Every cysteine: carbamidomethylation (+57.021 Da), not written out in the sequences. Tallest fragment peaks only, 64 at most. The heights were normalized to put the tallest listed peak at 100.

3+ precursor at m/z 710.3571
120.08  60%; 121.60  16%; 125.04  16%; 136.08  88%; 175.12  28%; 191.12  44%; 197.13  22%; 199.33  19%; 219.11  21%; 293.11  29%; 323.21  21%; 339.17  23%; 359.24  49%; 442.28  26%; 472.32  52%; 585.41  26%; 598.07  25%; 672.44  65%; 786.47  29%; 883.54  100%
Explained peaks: 175.12: y1 +R, 359.24: y3 +AL, 472.32: y4 +I, 585.41: y5 +L, 672.44: y6 +S, 786.47: y7 +N, 883.54: y8 +P, 442.28: y8++, 219.11: b2 +AF, 191.12: a2, 293.11: int YE, 120.08: F immonium, 136.08: Y immonium
Ranking:
1. AFYESLYEENPNSLIALR (confidence 90%)
Modifications: none
Calculated mass: 2128.0477 Da
Backbone bonds with an ion: 8 of 17
Protein match: High mobility group protein b1, putative (TGME49_247020, A0A125YL38)
Residues: 175-192

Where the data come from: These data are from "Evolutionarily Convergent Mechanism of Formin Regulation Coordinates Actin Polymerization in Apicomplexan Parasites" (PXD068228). Species: Toxoplasma gondii ME49. Conditions of this sample: strain: ME49; extract: in-gel tryptic digest. Enzymatic digestion was performed using trypsin. The instrument in this experiment was Orbitrap Eclipse.